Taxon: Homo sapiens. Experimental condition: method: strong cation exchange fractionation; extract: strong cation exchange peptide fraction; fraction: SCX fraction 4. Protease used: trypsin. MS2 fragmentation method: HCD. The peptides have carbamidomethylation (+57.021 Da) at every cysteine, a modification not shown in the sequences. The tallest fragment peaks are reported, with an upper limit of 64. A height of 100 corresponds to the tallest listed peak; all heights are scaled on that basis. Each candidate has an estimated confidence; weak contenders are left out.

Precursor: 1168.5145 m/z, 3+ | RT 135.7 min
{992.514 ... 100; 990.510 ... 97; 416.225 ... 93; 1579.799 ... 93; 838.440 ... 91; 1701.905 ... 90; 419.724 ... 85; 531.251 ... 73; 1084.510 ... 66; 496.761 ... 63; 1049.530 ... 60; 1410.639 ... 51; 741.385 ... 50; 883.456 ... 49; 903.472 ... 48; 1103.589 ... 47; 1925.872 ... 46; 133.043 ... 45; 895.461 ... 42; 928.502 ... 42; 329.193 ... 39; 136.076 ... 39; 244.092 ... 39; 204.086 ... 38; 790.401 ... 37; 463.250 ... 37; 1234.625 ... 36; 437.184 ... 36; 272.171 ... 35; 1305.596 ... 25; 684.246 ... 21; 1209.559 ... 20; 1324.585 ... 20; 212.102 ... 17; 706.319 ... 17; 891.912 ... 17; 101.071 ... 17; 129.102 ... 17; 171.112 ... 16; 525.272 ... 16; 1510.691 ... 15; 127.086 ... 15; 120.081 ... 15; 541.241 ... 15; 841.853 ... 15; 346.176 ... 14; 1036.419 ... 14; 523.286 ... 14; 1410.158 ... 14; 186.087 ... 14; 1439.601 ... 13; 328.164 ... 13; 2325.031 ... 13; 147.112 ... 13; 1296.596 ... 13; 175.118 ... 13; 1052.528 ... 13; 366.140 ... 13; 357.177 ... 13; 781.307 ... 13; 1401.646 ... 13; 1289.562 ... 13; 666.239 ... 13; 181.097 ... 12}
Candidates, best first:
- YLCSCPPGTLGVLCEIN(+0.98)EDDCGPGPPLDSGPR, probability 70%
- YLCSCPPGTLGVLCEINEDDCGPGPPLDSGPR as its M+1 isotope, probability 30%
The extra dalton could be deamidation or an isotope peak.
From protein: Neurogenic locus notch homolog protein 3 (NOTCH3, Q9UM47); Location: 1144-1175; Species: Homo sapiens
Identified fragments, assuming the first:
m/z 133.043: Imm-C(cam)
m/z 136.076: Imm-Y
m/z 171.112: int(LG)
m/z 175.118: y1
m/z 212.102: int(GPG)
m/z 272.171: y2
m/z 329.193: y3
m/z 416.225: y4
m/z 419.724: y8^2
m/z 437.184: b3
m/z 496.761: y10^2
m/z 523.286: int(PPGTLG)
m/z 525.272: y11^2
m/z 531.251: y5
m/z 666.239: b5-18
m/z 684.246: b5
m/z 741.385: y7
m/z 781.307: b6
m/z 838.440: y8
m/z 895.461: y9
m/z 992.514: y10
m/z 1036.419: b9
m/z 1049.530: y11
m/z 1209.559: y12
m/z 1305.596: b12
m/z 1324.585: y13
m/z 1401.646: y27-18^2
m/z 1410.639: y27^2